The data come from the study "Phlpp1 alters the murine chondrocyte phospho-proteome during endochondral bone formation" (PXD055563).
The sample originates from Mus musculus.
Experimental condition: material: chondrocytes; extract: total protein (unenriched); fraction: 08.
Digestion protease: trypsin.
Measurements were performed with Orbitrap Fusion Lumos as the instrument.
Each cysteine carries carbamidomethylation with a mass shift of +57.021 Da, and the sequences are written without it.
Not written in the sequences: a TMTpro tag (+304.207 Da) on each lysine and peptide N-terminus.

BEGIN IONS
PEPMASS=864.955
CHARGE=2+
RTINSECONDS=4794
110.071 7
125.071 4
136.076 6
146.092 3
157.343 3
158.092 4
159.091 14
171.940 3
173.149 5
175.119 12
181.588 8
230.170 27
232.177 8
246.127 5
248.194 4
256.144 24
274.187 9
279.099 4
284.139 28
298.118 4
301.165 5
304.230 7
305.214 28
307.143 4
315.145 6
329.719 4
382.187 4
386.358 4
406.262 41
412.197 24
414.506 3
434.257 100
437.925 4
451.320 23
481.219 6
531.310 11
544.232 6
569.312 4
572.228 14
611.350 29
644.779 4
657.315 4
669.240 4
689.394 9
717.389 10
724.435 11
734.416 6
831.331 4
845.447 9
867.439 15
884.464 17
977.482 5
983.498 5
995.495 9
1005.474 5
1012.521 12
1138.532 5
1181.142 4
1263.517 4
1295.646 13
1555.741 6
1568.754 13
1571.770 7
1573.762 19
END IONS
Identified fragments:
451.320	y1 +K
611.350	y2 +C
724.435	y3 +I
884.464	y4 +C
1012.521	y5 +Q
1295.646	y7 +PW
434.257	b1 +E
531.310	b2 +P
717.389	b3 +W
845.447	b4 +Q
1005.474	b5 +C
867.439	y4-17
995.495	y5-17
406.262	a1
689.394	a3
977.482	a5
256.144	int PW-28
284.139	int PW
315.145	int WQ
412.197	int PWQ
572.228	int PWQC
159.091	imm W
305.214	tag ion
Call: EPWQCICK (confidence 0.99)
Mods: only the fixed ones | Calculated monoisotopic mass: 1727.8984 Da | Matched intensity: 64% | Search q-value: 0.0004 | Organism: Mus musculus